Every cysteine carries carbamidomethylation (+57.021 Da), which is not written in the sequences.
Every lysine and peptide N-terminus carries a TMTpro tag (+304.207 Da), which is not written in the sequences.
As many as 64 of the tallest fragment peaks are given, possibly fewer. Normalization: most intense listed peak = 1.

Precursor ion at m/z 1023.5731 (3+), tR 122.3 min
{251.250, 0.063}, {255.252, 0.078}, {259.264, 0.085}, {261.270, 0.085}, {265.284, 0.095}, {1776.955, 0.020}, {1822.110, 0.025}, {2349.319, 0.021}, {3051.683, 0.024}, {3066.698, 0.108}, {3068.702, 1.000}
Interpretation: QATDGPCNVPKPGVFDLVNK (low, 60%)
Precursor neutral mass: 3067.697 Da
Fragment annotation:
{251.250, 0.063} none, {255.252, 0.078} none, {259.264, 0.085} none, {261.270, 0.085} none, {265.284, 0.095} none, {1776.955, 0.020} b11+, {1822.110, 0.025} y11+, {2349.319, 0.021} y16+, {3051.683, 0.024} none, {3066.698, 0.108} none, {3068.702, 1.000} p+

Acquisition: Material from Cricetulus griseus was analysed. Cell pellets lysed in RIPA, reduced/alkylated, on-bead trypsin digestion (KingFisher), TMTpro 16plex labeling, mixed, high-pH reversed-phase fractionation; nanoLC on Aurora C18 column with timsTOF Pro in DDA-PASEF positive mode. Protease used: trypsin. Recorded on timsTOF Pro.